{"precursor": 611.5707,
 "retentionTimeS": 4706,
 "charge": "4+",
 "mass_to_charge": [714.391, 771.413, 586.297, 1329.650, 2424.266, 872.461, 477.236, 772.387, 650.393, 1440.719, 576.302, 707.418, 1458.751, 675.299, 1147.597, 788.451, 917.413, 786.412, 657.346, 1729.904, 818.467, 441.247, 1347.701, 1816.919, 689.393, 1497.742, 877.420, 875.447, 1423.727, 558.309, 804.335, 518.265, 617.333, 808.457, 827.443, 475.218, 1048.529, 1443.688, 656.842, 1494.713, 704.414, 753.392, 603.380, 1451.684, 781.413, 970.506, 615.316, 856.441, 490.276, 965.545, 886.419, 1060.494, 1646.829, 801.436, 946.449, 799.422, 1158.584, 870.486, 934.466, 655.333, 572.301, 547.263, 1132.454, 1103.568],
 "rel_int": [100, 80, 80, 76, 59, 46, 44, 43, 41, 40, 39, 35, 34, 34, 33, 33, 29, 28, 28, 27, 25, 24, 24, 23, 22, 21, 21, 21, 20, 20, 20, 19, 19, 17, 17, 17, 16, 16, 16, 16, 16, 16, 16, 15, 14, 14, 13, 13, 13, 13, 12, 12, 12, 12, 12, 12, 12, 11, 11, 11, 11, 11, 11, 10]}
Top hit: KGDSSAEELKLATQLTGPVM(ox)PVR [99%]
Calculated monoisotopic mass: 2442.2788 Da | Precursor mass error: -10.3 ppm | Share of listed intensity explained: 43% | Backbone bonds with an ion: 14 of 22 | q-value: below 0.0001 | Source protein: Large ribosomal subunit protein eL13 (RPL13, P26373) | Species: Homo sapiens | Measured neutral mass: 2442.254 Da | Stretches of unproven order: D3-S5, A6-E7, K10-L11, T13-Q14, M20-R23
Interpreted peaks:
m/z 714.391: y6
m/z 771.413: y7
m/z 872.461: y8
m/z 772.387: y22 3+
m/z 650.393: y6-CH4SO
m/z 1440.719: b14-H2O
m/z 707.418: y7-CH4SO
m/z 1458.751: b14
m/z 675.299: b7
m/z 917.413: b9
m/z 786.412: b15 2+
m/z 1729.904: b17
m/z 804.335: b8
m/z 518.265: y4
m/z 617.333: y5
m/z 808.457: y8-CH4SO
m/z 475.218: b5
m/z 656.842: b13-H2O 2+
m/z 753.392: y21 3+
m/z 615.316: b12 2+
m/z 856.441: b17-H2O 2+
m/z 1158.584: b11

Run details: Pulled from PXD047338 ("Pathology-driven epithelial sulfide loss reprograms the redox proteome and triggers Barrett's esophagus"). Sample organism: Homo sapiens. Recorded for this sample: material: esophageal biopsy. Proteins were digested with trypsin. The mass spectrometer used for acquisition was timsTOF Pro 2.